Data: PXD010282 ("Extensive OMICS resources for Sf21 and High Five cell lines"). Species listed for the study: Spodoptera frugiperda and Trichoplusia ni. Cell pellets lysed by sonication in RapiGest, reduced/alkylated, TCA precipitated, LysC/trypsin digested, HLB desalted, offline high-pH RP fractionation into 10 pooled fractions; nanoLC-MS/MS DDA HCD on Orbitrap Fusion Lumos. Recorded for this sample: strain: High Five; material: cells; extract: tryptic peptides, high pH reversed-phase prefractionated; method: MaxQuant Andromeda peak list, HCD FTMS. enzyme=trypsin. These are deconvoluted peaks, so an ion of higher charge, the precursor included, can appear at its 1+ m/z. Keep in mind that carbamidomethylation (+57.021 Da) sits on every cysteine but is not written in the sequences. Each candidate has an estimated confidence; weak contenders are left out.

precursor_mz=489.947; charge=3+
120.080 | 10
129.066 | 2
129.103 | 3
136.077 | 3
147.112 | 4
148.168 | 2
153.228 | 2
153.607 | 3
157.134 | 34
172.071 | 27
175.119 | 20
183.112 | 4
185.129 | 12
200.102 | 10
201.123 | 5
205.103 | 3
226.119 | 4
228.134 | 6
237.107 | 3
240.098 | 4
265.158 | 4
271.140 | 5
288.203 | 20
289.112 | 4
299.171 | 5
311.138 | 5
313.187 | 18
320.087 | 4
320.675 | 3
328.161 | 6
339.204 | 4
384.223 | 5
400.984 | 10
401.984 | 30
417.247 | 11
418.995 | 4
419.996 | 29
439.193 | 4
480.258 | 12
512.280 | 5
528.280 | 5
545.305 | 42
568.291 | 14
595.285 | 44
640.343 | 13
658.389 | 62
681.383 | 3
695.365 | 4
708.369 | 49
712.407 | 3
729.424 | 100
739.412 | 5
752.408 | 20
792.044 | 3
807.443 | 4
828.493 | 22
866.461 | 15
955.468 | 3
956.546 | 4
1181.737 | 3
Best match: AIQAQQVALQEIR (almost certain)
PTMs: none | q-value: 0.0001 | Species: Trichoplusia ni
Interpreted peaks: y6 (729.424), y5 (658.389), y4 (545.305), a2 (157.134), y7 (828.493), y2 (288.203), y1 (175.119), b3 (313.187), b6 (640.343), b2 (185.129), y3 (417.247), int QA (200.102), int QV (228.134), int QAQ (328.161), y4-NH3 (528.280), b7 (739.412), b5 (512.280), int QVA (299.171), b4 (384.223), y8 (956.546), y6-NH3 (712.407)